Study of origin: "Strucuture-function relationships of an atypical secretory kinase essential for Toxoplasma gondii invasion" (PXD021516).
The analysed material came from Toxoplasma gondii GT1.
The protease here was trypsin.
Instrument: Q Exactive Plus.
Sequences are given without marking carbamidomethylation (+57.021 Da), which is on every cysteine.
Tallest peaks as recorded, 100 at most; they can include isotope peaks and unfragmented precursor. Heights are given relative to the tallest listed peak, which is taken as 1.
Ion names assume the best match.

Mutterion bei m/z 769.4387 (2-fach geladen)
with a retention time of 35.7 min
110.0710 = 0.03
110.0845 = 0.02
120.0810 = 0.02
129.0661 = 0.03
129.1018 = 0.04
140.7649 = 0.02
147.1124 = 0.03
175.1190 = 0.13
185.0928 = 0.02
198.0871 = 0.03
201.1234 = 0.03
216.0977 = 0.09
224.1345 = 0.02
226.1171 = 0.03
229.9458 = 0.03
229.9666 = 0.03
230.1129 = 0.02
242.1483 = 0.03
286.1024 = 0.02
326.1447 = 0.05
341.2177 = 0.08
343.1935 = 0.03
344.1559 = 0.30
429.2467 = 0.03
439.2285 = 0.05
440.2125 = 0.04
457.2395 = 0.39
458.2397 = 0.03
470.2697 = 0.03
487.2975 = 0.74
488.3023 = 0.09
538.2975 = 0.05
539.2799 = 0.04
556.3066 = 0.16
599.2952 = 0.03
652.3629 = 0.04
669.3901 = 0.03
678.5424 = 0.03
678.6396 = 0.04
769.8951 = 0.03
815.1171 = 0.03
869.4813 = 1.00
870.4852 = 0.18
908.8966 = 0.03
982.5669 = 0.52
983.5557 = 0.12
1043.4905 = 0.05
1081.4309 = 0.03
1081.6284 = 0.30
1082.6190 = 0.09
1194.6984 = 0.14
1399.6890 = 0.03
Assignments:
- y1, 175.1190
- int. PS, 185.0928
- b2-H2O, 198.0871
- b2, 216.0977
- int. TQ, 230.1129
- int. QL, 242.1483
- b3-H2O, 326.1447
- int. QLV, 341.2177
- b3, 344.1559
- a4, 429.2467
- b4-H2O, 439.2285
- b4-NH3, 440.2125
- b4, 457.2395
- b4 13C, 458.2397
- y4-NH3, 470.2697
- y4, 487.2975
- y4 13C, 488.3023
- b5-H2O, 538.2975
- b5-NH3, 539.2799
- b5, 556.3066
- b6-NH3, 652.3629
- b6, 669.3901
- y8, 869.4813
- y8 13C, 870.4852
- y9, 982.5669
- y10, 1081.6284
Match: NTQLVLPVADPSKR (99%)
Precursor error: +0.3 ppm; Backbone bonds with an ion: 7 of 13; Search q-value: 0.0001; Neutral mass: 1536.863 Da; Order not fixed by the main ion series: N1-T2, P7-D10, P11-K13